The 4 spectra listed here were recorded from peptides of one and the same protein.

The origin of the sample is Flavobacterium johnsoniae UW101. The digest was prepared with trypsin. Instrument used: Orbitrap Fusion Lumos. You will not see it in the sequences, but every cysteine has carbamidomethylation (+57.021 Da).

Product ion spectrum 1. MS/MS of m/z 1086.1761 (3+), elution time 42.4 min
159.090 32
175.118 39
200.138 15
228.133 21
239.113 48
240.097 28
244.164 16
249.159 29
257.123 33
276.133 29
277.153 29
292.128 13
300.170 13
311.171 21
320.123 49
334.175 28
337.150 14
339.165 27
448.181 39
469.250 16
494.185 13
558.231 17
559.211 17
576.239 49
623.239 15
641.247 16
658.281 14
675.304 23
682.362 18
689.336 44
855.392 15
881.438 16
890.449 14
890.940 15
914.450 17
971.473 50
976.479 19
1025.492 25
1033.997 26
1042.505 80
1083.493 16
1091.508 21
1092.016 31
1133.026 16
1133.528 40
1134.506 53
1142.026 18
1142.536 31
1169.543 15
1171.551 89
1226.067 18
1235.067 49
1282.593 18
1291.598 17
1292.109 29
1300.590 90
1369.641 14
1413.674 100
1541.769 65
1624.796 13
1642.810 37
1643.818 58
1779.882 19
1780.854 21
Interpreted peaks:
imm. W	159.090
y1	175.118
int(QV-CO)	200.138
int(QV)	228.133
int(TH)	239.113
int(QQ)	257.123
int(FQ)	276.133
a3	292.128
int(IW)	300.170
b3	320.123
b4	448.181
y3	469.250
b5-H2O	558.231
b5-NH3	559.211
b5	576.239
b6-NH3	658.281
b6	675.304
y5	682.362
y15-H2O^2	881.438
y15^2	890.449
y7	914.450
y8	971.473
y17^2	976.479
y9-NH3	1025.492
y18^2	1033.997
y9	1042.505
y19^2	1091.508
y19^2+i	1092.016
y20-H2O^2	1133.026
y20-NH3^2	1133.528
y20^2	1142.026
y20^2+i	1142.536
y10	1171.551
y21-H2O^2	1226.067
y21^2	1235.067
y11-H2O	1282.593
y22^2	1291.598
y22^2+i	1292.109
y11	1300.590
y12	1413.674
y13	1541.769
y14-H2O	1624.796
y14	1642.810
y14+i	1643.818
y15	1779.882
Top hit: DGFQQVIWTDDATHTKLEEAGTMNVFFR
Match probability: 0.99

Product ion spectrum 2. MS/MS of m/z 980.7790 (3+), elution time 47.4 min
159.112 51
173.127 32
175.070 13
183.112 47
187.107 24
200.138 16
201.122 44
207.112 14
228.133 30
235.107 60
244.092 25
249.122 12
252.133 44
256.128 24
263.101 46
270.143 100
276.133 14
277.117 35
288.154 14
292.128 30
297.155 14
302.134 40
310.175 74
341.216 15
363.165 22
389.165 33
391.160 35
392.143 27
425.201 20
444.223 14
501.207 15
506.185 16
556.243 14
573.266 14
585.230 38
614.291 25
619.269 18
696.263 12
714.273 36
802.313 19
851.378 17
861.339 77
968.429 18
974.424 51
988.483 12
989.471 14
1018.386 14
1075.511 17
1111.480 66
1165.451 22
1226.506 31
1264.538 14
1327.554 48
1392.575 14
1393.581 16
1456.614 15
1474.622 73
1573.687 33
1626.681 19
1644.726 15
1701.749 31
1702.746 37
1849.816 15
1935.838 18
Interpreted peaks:
int(SV-CO)	159.112
a2	173.127
int(SS)	175.070
b2-H2O	183.112
int(SV)	187.107
int(NL-CO)	200.138
b2	201.122
int(SF-CO)	207.112
int(NL)	228.133
int(SF)	235.107
int(EN)	244.092
int(FT)	249.122
int(DF)	263.101
b3-H2O	270.143
int(FGA)	276.133
int(FE)	277.117
b3	288.154
int(SFG)	292.128
int(SVD)	302.134
y2	310.175
int(SFGA)	363.165
int(SSVD)	389.165
int(FEN)	391.160
int(DFE)	392.143
y3	425.201
int(FTDH)	501.207
int(DFEN)	506.185
y8^2	556.243
y4	585.230
y5-H2O	696.263
y5	714.273
y14^2	851.378
y6	861.339
y16^2	968.429
y7	974.424
y8	1111.480
y9	1226.506
y10	1327.554
y11-H2O	1456.614
y11	1474.622
y12	1573.687
y13	1644.726
y14	1701.749
y14+i	1702.746
y16	1935.838
Top hit: ISSVDFENLSFGAVFTDHLFECDYK
Match probability: 0.99

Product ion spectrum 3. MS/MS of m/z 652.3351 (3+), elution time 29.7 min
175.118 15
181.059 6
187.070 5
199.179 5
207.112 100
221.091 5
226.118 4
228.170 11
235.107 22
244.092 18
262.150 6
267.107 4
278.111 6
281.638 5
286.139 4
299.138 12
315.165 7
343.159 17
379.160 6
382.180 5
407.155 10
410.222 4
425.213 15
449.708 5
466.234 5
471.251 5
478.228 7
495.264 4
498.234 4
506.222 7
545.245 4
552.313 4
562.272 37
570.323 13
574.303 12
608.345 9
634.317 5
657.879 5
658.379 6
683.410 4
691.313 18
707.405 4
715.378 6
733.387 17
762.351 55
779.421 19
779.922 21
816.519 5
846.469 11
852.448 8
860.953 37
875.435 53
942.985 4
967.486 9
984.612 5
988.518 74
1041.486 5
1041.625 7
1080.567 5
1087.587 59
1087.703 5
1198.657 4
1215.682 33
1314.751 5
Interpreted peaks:
y1	175.118
int(GE)	187.070
a2	207.112
int(YG)	221.091
int(VK)	228.170
b2	235.107
int(GGE)	244.092
y2	262.150
int(EH)	267.107
int(YGG)	278.111
y4^2	281.638
int(GEV)	286.139
int(GGEV)	343.159
int(YGGE)	407.155
y3	425.213
y4-NH3	545.245
y4	562.272
y15^3	574.303
y10^2	608.345
y11^2	657.879
y11^2+i	658.379
y5	691.313
y6	762.351
y14^2	779.421
y14^2+i	779.922
y15^2	860.953
y7	875.435
b9	967.486
y8	988.518
b10	1080.567
y9	1087.587
y10-NH3	1198.657
y10	1215.682
y11	1314.751
Top hit: AYYGGEVKVIIAEHYSR
Match probability: 0.99

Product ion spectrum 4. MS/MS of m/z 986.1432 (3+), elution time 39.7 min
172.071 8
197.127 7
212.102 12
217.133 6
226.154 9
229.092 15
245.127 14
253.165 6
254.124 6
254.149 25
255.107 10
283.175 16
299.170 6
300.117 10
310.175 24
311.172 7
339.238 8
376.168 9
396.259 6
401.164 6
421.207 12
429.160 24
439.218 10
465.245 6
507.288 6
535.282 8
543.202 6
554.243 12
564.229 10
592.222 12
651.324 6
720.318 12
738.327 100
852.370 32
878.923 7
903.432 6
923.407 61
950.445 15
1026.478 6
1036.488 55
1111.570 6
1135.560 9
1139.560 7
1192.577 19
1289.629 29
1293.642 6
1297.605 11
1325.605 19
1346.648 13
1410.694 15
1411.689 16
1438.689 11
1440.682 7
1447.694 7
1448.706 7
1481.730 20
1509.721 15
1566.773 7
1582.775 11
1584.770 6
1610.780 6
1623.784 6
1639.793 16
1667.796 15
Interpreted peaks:
b2	172.071
int(NP)	212.102
int(PF-CO)	217.133
b3	229.092
int(PF)	245.127
int(PGV)	254.149
int(IAN)	299.170
int(PSD)	300.117
y2	310.175
int(GPGV)	311.172
int(PFM)	376.168
y3-H2O	421.207
int(PSDE)	429.160
y3	439.218
y4	554.243
int(PSDEY)	592.222
y6-H2O	720.318
y6	738.327
y7	852.370
y8	923.407
b9	950.445
y9	1036.488
y10	1135.560
y11	1192.577
y12	1289.629
a12	1297.605
b12	1325.605
y13	1346.648
a13	1410.694
a13+i	1411.689
b13	1438.689
y14	1447.694
y14+i	1448.706
a14	1481.730
b14	1509.721
a15	1582.775
b15	1610.780
a16	1639.793
b16	1667.796
Top hit: GNGASMYIRPFMIATGPGVIANPSDEYK
Match probability: 0.99

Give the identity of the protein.
Branched-chain-amino-acid aminotransferase (Fjoh_4770, A5FAK5).

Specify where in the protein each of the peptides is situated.
ISSVDFENLSFGAVFTDHLFECDYK (19-43), GNGASMYIRPFMIATGPGVIANPSDEYK (134-161), AYYGGEVKVIIAEHYSR (171-187), DGFQQVIWTDDATHTKLEEAGTMNVFFR (215-242).

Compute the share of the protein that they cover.
Together they cover 98 out of 356 residues (28%).